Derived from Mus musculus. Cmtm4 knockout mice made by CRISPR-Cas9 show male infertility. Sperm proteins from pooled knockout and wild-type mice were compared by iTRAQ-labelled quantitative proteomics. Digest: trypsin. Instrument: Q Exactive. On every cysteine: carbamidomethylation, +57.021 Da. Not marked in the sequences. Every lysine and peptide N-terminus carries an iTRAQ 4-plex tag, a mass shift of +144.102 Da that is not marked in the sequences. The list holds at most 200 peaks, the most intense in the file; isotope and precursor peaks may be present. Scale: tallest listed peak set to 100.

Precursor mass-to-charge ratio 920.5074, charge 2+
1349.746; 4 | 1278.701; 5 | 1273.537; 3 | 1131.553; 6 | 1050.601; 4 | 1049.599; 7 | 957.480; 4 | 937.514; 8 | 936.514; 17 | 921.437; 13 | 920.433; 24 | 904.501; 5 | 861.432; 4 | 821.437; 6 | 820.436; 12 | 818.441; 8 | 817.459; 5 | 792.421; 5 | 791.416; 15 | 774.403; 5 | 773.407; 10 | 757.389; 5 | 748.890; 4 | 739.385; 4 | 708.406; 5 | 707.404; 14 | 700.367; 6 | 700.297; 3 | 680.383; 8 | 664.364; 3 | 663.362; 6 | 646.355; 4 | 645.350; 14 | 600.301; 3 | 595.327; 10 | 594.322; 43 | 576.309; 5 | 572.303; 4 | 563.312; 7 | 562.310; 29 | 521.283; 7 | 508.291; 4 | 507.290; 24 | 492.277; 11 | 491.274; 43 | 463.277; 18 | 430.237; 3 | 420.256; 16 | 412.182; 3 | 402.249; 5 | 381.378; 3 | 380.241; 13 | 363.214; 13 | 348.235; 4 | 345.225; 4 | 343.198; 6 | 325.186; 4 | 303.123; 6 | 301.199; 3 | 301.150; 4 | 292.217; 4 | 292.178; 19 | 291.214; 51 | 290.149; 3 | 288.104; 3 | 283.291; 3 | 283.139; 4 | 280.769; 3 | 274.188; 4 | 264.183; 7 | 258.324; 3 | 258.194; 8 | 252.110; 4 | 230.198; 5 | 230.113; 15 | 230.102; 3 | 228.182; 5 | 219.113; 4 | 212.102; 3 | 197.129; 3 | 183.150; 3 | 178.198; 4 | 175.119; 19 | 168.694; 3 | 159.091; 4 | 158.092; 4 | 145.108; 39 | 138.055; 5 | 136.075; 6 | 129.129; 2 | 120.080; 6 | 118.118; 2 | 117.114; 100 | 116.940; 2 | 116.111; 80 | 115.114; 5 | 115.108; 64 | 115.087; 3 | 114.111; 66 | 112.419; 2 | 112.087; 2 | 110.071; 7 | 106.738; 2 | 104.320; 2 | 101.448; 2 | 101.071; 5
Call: FAQATQITQISSEK [confident]
Modified residues: only the fixed ones
Calculated mass: 1838.9982 Da
Error: +1.1 ppm
Share of listed intensity explained: 76%
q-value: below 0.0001
Protein: Spermatogenesis-associated protein 32 (Spata32, Q8C5V0)
Location: 234-247
Precursor neutral mass: 1839.000 Da
Fragment matches: 101.071: imm. Q, 114.111: tag reporter, 115.108: tag reporter, 115.114: tag reporter, 116.111: tag reporter, 117.114: tag reporter, 118.118: tag reporter 13C, 120.080: imm. F, 145.108: whole tag, 212.102: internal-TQ-H2O, 230.113: internal-TQ, 264.183: a1, 274.188: y1-NH3, 283.139: internal-QAT-H2O, 291.214: y1, 292.178: b1, 292.217: y1 13C, 301.150: internal-QAT, 325.186: internal-TQI-H2O, 343.198: internal-TQI, 363.214: b2, 402.249: y2-H2O, 420.256: y2, 463.277: a3, 491.274: b3, 492.277: b3 13C, 507.290: y3, 508.291: y3 13C, 562.310: b4, 563.312: b4 13C, 576.309: y4-H2O, 594.322: y4, 595.327: y4 13C, 645.350: b5-H2O, 646.355: b5-H2O 13C, 663.362: b5, 664.364: b5 13C, 707.404: y5, 708.406: y5 13C, 773.407: b6-H2O, 791.416: b6, 792.421: b6 13C, 817.459: y6-H2O, 818.441: y6-NH3, 904.501: b7, 936.514: y7, 937.514: y7 13C, 1049.599: y8, 1050.601: y8 13C, 1278.701: y10, 1349.746: y11